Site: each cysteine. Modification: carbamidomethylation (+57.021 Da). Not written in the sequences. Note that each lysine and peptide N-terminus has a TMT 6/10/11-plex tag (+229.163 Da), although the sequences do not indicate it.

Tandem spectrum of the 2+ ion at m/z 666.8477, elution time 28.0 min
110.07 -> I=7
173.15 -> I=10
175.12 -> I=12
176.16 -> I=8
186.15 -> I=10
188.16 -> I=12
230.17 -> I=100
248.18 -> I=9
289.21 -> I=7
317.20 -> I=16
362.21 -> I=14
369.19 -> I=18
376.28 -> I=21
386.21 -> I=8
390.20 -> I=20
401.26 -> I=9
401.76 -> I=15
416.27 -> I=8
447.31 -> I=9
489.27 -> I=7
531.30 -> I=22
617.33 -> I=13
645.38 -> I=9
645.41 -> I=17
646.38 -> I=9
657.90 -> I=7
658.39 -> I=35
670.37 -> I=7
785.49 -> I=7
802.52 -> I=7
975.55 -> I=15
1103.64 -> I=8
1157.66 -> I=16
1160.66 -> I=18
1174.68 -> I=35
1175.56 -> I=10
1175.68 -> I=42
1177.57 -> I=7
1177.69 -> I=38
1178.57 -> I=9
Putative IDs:
1) CVQASTAPGGR, 90%
Modifications: only the fixed ones
Formula: C51[13C]4H94N17[15N]O18S
Precursor error: -0.8 ppm
Taxon: Mus musculus
Neutral mass: 1331.681 Da
Annotation: 175.12 is y1 | 230.17 is cleaved tag | 362.21 is a1 | 369.19 is y4-NH3 | 386.21 is y4 | 390.20 is b1 | 489.27 is b2 | 617.33 is b3

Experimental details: Source species: Mus musculus. Sample conditions: strain: C57BL/6J background; material: hippocampus; time: postnatal day 20; extract: total proteome (phospho-enrichment flow-through), high-pH reversed-phase fraction; tmt mix: 5 control and 5 Ndr1/2 double knockout hippocampi; fraction: high-pH fraction 4. Enzyme: trypsin. Instrument: Orbitrap Eclipse (fragmentation by HCD).